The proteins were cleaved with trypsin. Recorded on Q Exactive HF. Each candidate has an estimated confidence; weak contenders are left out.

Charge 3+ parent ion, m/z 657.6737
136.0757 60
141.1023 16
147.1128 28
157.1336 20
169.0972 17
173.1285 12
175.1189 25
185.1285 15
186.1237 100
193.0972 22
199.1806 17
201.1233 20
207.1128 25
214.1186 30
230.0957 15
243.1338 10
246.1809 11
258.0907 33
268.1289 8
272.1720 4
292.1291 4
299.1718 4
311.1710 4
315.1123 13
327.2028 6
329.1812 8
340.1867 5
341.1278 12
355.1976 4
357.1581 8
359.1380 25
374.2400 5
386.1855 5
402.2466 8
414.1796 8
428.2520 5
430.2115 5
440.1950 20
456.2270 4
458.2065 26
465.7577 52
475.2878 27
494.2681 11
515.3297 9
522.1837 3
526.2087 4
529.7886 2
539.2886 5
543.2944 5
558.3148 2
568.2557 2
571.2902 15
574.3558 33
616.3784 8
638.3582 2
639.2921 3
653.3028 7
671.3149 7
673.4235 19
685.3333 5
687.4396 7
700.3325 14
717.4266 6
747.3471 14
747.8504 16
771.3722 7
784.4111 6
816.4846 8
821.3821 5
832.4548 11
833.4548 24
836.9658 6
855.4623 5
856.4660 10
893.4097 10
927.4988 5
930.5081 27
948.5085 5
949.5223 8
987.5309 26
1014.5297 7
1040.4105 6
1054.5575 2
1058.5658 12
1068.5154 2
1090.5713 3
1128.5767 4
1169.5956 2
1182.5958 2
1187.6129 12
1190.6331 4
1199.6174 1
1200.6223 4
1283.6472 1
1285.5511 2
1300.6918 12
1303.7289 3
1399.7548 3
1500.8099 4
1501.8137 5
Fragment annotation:
| m/z | ion |
|---|---|
| 147.1128 | y1 |
| 186.1237 | a2 |
| 214.1186 | b2 |
| 246.1809 | y2 |
| 311.1710 | b3 |
| 315.1123 | internal GPC[Carbamidomethyl] |
| 329.1812 | internal VTQ |
| 341.1278 | internal PC[Carbamidomethyl]T-H2O |
| 357.1581 | internal VPC[Carbamidomethyl] |
| 359.1380 | internal PC[Carbamidomethyl]T |
| 374.2400 | y3 |
| 414.1796 | internal GPC[Carbamidomethyl]V |
| 428.2520 | internal VVTQ |
| 456.2270 | internal PC[Carbamidomethyl]VV |
| 458.2065 | internal VPC[Carbamidomethyl]T |
| 465.7577 | y8(2+) |
| 475.2878 | y4 |
| 494.2681 | y9(2+) |
| 529.7886 | y10(2+) |
| 571.2902 | internal PC[Carbamidomethyl]TVI |
| 574.3558 | y5 |
| 653.3028 | b6-H2O |
| 671.3149 | b6 |
| 673.4235 | y6 |
| 685.3333 | internal PC[Carbamidomethyl]VVTQ |
| 700.3325 | internal PC[Carbamidomethyl]TVIE |
| 833.4548 | y7 |
| 930.5081 | y8 |
| 987.5309 | y9 |
| 1058.5658 | y10 |
| 1169.5956 | y11-H2O |
| 1187.6129 | y11 |
| 1300.6918 | y12 |
| 1399.7548 | y13 |
| 1500.8099 | y14 |
| 1501.8137 | y14 iso1 |
Sequences that fit:
  NVPC[Carbamidomethyl]TVIEAGPC[Carbamidomethyl]VVTQVK (99%)
Modifications: carbamidomethylation on C4 and carbamidomethylation on C12 | Calculated monoisotopic mass: 1969.9965 Da | Backbone bonds with an ion: 16 of 17 | Measured neutral mass: 1969.999 Da | Order not fixed by the main ion series: N1-V2